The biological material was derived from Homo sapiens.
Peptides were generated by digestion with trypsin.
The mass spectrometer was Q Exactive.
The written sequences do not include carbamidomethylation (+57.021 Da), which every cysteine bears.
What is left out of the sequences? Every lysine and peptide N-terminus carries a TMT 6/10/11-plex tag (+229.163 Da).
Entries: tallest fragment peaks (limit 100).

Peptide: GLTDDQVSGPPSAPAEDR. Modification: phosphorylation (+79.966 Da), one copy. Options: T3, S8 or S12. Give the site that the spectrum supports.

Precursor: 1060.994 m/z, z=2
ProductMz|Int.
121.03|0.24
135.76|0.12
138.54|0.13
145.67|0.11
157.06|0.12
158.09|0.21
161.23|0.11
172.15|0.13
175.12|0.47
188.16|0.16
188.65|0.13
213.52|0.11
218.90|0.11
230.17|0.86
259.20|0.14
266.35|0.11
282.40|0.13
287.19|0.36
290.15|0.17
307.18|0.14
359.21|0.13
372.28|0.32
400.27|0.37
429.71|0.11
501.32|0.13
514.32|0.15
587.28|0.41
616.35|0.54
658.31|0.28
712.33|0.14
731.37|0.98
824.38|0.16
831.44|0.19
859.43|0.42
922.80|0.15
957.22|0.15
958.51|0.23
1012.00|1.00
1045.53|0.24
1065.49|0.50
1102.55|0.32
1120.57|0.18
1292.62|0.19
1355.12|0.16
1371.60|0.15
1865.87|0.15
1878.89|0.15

Ion evidence (b8 at 1045.53 and b9 at 1102.55) fits S12, not S8. When tested against b4 at 616.35, b5 at 731.37 and b6 at 859.43, the placement at S12 holds and the placement at T3 does not. The residue carrying it is S12: GLTDDQVSGPPS(+79.97)APAEDR.

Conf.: 0.99
Fragment annotation: 175.12 is y1, 290.15 is y2, 587.28 is y5, 658.31 is y6, 287.19 is b1, 400.27 is b2, 501.32 is b3, 616.35 is b4, 731.37 is b5, 859.43 is b6, 958.51 is b7, 1045.53 is b8, 1102.55 is b9, 158.09 is y1-NH3, 824.38 is y8-H3PO4, 1065.49 is y11-H3PO4, 1292.62 is y13-H3PO4, 259.20 is a1, 372.28 is a2, 831.44 is a6, 1012.00 is parent-H3PO4++, 230.17 is whole tag